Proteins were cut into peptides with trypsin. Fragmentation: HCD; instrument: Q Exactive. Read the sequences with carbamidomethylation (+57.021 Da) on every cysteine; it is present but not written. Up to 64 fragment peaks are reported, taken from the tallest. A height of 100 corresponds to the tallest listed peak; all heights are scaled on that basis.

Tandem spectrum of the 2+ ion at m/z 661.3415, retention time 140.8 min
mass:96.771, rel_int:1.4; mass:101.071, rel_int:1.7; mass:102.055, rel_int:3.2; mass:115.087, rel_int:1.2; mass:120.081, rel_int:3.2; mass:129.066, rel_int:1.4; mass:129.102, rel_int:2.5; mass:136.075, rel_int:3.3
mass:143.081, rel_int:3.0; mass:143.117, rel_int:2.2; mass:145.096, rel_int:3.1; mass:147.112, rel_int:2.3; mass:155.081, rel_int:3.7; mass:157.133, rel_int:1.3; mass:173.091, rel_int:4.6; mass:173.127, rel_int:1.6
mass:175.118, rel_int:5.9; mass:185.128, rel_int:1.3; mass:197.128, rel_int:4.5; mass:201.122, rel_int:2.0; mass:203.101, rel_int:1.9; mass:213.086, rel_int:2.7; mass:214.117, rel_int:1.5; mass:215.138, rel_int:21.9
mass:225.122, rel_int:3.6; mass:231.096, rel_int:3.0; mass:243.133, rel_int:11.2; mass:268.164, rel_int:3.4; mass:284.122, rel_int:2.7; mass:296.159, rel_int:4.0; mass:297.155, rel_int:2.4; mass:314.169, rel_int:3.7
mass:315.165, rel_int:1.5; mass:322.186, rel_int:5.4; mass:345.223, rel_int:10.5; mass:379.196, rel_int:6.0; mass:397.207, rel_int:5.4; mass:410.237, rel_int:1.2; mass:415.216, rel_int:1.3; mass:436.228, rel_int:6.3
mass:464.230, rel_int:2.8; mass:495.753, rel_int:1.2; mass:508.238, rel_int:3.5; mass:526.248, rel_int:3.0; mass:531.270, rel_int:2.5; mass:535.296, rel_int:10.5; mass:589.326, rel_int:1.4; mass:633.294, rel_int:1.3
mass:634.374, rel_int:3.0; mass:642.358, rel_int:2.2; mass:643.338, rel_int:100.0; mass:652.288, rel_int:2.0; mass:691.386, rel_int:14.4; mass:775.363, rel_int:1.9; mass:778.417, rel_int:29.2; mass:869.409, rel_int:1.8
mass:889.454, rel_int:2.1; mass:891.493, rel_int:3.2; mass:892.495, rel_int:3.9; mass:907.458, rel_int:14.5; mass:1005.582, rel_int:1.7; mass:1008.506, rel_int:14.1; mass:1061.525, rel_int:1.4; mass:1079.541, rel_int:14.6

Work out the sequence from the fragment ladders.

Precursor: m/z 661.3415; charge: 2+; neutral mass: 1320.668 Da.

y ladder (C-terminus first), start = water + proton (19.018):
y1 175.118: +156.100 = R
y2 322.186: +147.068 = F
y3 436.228: +114.042 = N
y4 535.296: +99.068 = V
y ion 691.386: +156.090 = a gap (could be R, or G + V, in either order)
y ion 778.417: +87.031 = S
y ion 907.458: +129.041 = E
y ion 1008.506: +101.048 = T
y ion 1079.541: +71.035 = A
What remains between the final y ion and the whole peptide (MH+)? 242.13 = a gap (could be E + L/I, or K + N, in either order)

b series, read from the N-terminus, starting from a proton (1.007):
b2 243.133: +242.126 = a gap (could be E + L/I, or K + N, in either order)
b3 314.169: +71.036 = A
b4 415.216: +101.047 = T

Result: [242.126 Da]ATES[156.090 Da]VNFR, incomplete where a mass is shown.

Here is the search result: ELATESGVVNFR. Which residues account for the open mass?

EL weighs 242.127, for the gap of 242.126.
GV weighs 156.090, for the gap of 156.090.
The whole peptide comes to 1320.667 Da, against 1320.668 measured.

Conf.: 0.99
Matched peaks:
102.055  a1
120.081  imm. F
145.096  int AT-CO
155.081  int AT-H2O
157.133  int LA-CO
173.091  int AT
175.118  y1
185.128  int LA
203.101  int TE-CO
213.086  int TE-H2O
214.117  int VN
215.138  a2
225.122  b2-H2O
231.096  int TE
243.133  b2
296.159  b3-H2O
314.169  b3
322.186  y2
397.207  b4-H2O
415.216  b4
436.228  y3
495.753  y9-H2O 2+
526.248  b5-H2O
531.270  y10-H2O 2+
535.296  y4
691.386  y6
778.417  y7
889.454  y8-H2O
907.458  y8
1008.506  y9
1061.525  y10-H2O
1079.541  y10